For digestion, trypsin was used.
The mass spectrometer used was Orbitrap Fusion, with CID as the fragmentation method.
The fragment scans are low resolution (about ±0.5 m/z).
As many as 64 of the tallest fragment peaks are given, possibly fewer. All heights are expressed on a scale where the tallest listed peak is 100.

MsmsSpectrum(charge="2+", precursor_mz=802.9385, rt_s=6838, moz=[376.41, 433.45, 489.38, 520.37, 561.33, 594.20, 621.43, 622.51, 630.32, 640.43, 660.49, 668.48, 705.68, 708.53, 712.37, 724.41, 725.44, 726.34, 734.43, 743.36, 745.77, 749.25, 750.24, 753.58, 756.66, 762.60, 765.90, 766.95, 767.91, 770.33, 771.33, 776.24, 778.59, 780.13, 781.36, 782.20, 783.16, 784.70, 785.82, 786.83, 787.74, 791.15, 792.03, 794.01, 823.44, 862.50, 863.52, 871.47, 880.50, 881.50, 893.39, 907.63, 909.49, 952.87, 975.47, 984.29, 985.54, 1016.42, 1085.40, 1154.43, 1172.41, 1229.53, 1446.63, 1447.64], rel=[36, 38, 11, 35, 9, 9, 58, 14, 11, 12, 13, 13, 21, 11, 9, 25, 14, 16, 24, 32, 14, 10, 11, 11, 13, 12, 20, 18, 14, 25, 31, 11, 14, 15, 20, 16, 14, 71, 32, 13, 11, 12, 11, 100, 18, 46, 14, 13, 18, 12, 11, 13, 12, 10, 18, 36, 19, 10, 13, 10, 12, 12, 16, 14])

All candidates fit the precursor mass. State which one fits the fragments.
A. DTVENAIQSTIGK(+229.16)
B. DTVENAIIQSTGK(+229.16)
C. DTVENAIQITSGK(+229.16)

The answer is C, DTVENAIQITSGK(+229.16).

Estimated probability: 0.99
Peak annotations: p-18^2 at 794.01 | y4 at 621.43 | y6 at 862.50 | y2 at 433.45 | y1 at 376.41 | b9 at 984.29 | y3 at 520.37 | b7 at 743.36 | y5 at 734.43 | y7 at 975.47 | b7-17 at 726.34 | y6+i at 863.52 | y4+i at 622.51 | b8 at 871.47 | b10 at 1085.40 | b11 at 1172.41 | b12 at 1229.53 | b6 at 630.32 | b11-18 at 1154.43